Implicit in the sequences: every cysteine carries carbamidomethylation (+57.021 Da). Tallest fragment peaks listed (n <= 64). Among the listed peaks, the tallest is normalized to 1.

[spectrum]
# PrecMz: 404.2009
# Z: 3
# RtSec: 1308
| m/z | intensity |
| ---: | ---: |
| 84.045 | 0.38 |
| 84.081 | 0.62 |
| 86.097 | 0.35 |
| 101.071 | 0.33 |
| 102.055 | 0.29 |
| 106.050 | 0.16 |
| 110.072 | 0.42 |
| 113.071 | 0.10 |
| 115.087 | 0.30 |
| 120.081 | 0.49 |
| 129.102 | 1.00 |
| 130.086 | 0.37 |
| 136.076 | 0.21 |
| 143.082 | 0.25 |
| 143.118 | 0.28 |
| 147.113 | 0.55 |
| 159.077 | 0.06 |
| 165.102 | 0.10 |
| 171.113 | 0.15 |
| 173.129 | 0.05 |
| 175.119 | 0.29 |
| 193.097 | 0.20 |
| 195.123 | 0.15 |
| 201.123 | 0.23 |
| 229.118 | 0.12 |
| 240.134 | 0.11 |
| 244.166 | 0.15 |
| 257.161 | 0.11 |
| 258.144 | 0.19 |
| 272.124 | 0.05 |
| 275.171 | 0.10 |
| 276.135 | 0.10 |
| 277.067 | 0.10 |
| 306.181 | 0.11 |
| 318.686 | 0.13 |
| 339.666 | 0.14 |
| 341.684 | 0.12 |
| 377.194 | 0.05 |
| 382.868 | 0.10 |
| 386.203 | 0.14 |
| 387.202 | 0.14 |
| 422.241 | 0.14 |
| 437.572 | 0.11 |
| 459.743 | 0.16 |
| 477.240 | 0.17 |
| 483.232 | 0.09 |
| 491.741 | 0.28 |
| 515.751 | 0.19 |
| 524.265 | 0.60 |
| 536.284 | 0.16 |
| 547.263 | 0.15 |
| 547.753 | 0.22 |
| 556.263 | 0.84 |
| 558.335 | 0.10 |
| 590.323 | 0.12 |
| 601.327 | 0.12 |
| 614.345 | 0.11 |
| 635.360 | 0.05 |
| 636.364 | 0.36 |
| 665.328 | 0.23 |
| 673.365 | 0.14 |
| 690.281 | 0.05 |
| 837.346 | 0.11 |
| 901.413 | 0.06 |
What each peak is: 84.045 -> imm E-H2O | 84.081 -> imm K-NH3 | 101.071 -> imm Q | 102.055 -> imm E | 120.081 -> imm F | 129.102 -> y1-H2O | 130.086 -> y1-NH3 | 147.113 -> y1 | 201.123 -> a2 | 229.118 -> b2 | 257.161 -> y2-H2O | 258.144 -> y2-NH3 | 275.171 -> y2 | 382.868 -> precursor-CH4SO^3+ | 422.241 -> y3 | 459.743 -> y7-CH4SO^2+ | 483.232 -> y7-NH3^2+ | 491.741 -> y7^2+ | 524.265 -> y8-CH4SO^2+ | 547.263 -> y8-H2O^2+ | 547.753 -> y8-NH3^2+ | 556.263 -> y8^2+
Match: VERM[Oxidation]EQFQK [0.99]
PTMs: oxidation on M4
Chemical formula: C51H83N15O17S
Theoretical neutral mass: 1209.5812 Da
Intensity explained: 53%
Protein match: Hsp90 co-chaperone Cdc37 (CDC37, Q16543)
Position in protein: 37-45
Order taken from the database: R3-Q6

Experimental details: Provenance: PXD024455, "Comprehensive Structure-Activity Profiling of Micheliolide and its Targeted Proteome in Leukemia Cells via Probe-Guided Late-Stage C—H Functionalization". The analysed material came from Homo sapiens. Sample details: strain: M9-ENL1; material: cell lysate; extract: neutravidin pull-down with biotinylated micheliolide probe. Digestion of the proteins employed trypsin. Instrument: Q Exactive Plus, HCD.